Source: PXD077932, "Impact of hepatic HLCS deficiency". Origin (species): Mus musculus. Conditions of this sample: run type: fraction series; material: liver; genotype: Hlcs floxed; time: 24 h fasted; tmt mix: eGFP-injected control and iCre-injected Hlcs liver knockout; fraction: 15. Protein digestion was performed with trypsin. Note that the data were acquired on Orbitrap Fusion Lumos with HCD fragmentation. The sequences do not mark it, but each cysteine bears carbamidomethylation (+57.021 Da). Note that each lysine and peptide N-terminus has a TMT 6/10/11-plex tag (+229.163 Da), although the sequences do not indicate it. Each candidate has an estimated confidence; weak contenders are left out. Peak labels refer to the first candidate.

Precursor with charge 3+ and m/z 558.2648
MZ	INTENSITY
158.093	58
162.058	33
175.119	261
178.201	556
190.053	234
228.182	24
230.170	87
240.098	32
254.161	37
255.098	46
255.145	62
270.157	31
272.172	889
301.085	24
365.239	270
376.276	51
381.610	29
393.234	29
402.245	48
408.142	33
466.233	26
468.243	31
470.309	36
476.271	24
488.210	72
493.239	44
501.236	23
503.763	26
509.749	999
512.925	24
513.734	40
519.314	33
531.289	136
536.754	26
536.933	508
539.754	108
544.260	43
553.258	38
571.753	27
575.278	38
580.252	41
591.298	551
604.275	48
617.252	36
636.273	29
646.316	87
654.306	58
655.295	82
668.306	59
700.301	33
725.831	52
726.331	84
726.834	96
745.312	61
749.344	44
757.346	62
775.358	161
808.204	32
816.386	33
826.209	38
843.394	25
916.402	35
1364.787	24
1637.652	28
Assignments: 509.749 y8++ | 591.298 b3-CH4SO+ | 536.933 parent-CH4SO+++ | 365.239 a1+ | 175.119 y1+ | 775.358 y6+ | 531.289 y4+ | 646.316 y5+ | 230.170 intact tag | 655.295 b3+ | 488.210 internal DSRE | 757.346 y6-H2O+ | 158.093 y1-NH3+ | 402.245 y3+ | 700.301 b9++ | 636.273 b8++ | 393.234 b1+ | 571.753 b7++ | 466.233 y7++ | 476.271 b2-CH4SO+ | 501.236 y8-NH3++
Rank 1: YM[+15.9949]DSREDEQVR
ID confidence: very high
Mods: oxidation on M2; Formula: C65[13C]4H110N19[15N]O26S; Theoretical neutral mass: 1671.7725 Da; Precursor error: +0.0 ppm; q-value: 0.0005; Order not fixed by the main ion series: M2-D3